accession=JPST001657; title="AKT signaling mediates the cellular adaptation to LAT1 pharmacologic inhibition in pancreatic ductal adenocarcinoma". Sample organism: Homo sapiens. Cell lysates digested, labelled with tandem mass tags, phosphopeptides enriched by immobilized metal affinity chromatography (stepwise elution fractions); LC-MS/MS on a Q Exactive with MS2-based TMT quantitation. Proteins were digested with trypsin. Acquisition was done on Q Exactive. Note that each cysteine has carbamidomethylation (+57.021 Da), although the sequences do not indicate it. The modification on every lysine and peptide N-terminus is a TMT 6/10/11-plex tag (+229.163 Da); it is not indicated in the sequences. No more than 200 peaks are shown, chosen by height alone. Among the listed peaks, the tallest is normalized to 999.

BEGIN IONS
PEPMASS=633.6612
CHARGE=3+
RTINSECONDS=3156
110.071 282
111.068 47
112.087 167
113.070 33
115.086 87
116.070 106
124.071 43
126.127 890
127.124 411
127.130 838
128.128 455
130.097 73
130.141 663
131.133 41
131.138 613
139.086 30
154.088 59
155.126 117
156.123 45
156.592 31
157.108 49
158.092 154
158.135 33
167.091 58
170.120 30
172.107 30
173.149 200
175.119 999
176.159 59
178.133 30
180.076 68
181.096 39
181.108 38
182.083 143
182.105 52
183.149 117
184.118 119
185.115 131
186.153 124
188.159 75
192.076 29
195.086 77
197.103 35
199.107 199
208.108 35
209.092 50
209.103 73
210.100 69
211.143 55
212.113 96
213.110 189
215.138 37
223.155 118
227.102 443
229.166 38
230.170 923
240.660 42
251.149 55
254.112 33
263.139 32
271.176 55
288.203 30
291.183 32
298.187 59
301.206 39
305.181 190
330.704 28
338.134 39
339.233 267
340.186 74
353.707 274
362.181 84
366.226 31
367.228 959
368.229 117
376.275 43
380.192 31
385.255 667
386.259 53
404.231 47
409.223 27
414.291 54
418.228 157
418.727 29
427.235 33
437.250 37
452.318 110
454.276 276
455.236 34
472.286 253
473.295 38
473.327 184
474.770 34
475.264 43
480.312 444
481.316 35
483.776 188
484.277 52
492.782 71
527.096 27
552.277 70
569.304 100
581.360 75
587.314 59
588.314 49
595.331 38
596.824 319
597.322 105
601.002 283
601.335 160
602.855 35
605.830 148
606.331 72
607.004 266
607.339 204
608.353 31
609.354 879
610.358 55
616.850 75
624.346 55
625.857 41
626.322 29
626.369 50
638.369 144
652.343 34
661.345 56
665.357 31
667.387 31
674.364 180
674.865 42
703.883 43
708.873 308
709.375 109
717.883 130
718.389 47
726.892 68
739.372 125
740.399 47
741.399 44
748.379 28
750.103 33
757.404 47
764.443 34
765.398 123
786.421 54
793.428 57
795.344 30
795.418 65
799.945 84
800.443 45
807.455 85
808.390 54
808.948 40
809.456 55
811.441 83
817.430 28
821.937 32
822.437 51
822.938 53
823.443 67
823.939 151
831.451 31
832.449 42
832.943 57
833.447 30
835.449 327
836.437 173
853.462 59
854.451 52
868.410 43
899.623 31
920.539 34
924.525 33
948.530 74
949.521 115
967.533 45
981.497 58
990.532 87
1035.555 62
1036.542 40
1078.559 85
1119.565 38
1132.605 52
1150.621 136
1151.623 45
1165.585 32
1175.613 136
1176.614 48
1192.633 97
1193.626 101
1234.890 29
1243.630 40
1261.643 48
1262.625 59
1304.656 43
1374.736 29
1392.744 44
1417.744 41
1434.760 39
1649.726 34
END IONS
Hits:
1) HIEPELAGRDS[+79.9663]PIR	0.99
PTMs: phosphorylation on S11
Formula: C76[13C]4H133N23[15N]O27P
Precursor mass error: +0.2 ppm
Explained intensity: 64%
Source protein: Vacuolar fusion protein CCZ1 homolog (CCZ1, P86791)
Residues: 256-269
Taxon: Homo sapiens
Fragment matches:
ion	m/z
imm H	110.071
imm R-NH3	112.087
reporter	126.127
reporter	127.124
reporter	127.130
reporter	128.128
reporter	130.141
reporter	131.133
reporter	131.138
y(1)-H2O	157.108
y(1)-NH3	158.092
y(1)	175.119
internal-PI-CO	183.149
b(1)²⁺	184.118
internal-EP-CO	199.107
internal-EP-H2O	209.092
internal-PI	211.143
internal-EP	227.102
intact tag	230.170
b(2)²⁺	240.660
y(2)-NH3	271.176
y(2)	288.203
b(3)²⁺	305.181
a(1)	339.233
internal-IEP	340.186
b(4)²⁺	353.707
b(1)	367.228
b(1) iso1	368.229
y(3)	385.255
y(3) iso1	386.259
b(5)-H2O²⁺	409.223
b(5)²⁺	418.228
b(5)²⁺ iso1	418.727
y(8)-H3PO4²⁺	427.235
a(2)	452.318
y(4)-H3PO4	454.276
b(6)²⁺	474.770
b(2)	480.312
b(2) iso1	481.316
y(9)-H3PO4²⁺	483.776
y(9)-H3PO4²⁺ iso1	484.277
y(5)-H3PO4	569.304
a(3)	581.360
y(11)-H3PO4²⁺	596.824
y(11)-H3PO4²⁺ iso1	597.322
parent-H3PO4³⁺	601.002
parent-H3PO4³⁺ iso1	601.335
b(3)	609.354
b(3) iso1	610.358
b(9)²⁺	616.850
internal-PELAGR	624.346
y(12)-H3PO4²⁺	661.345
b(10)-H2O²⁺	665.357
b(10)²⁺	674.364
b(10)²⁺ iso1	674.865
b(11)-H3PO4²⁺	708.873
b(11)-H3PO4²⁺ iso1	709.375
y(13)-H3PO4²⁺	717.883
y(13)-H3PO4²⁺ iso1	718.389
b(12)-H3PO4²⁺	757.404
a(5)	807.455
b(5)	835.449
y(8)-H3PO4	853.462
a(6)	920.539
b(6)	948.530
y(11)-H3PO4	1192.633
y(13)-H3PO4	1434.760